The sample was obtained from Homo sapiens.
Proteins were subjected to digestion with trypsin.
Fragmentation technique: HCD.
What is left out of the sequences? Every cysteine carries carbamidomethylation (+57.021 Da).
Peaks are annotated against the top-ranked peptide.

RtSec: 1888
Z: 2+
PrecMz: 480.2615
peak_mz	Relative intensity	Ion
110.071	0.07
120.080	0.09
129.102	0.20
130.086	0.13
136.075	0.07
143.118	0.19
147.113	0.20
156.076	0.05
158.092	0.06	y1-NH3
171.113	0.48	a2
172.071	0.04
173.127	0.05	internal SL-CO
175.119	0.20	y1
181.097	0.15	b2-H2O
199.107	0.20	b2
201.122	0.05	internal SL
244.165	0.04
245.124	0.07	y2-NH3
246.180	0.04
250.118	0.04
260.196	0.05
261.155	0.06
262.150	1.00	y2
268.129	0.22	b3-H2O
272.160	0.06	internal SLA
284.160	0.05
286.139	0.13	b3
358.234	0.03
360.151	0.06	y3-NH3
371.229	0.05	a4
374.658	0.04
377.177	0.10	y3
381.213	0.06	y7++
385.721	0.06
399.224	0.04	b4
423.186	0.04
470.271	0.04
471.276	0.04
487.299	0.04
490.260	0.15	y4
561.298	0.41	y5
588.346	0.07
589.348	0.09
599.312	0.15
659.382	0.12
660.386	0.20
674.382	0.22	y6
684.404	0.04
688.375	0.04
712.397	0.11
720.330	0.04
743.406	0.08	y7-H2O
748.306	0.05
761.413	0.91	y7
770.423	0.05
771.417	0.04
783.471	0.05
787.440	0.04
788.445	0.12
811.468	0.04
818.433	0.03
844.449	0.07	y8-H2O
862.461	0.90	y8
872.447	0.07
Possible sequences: {"PTSLALDSR": "99%"}
Mods: none; Calculated monoisotopic mass: 958.5084 Da; Share of listed intensity explained: 66%; Bonds covered: 8 of 8; Source protein: Unconventional myosin-IXb (MYO9B, Q13459); Measured neutral mass: 958.508 Da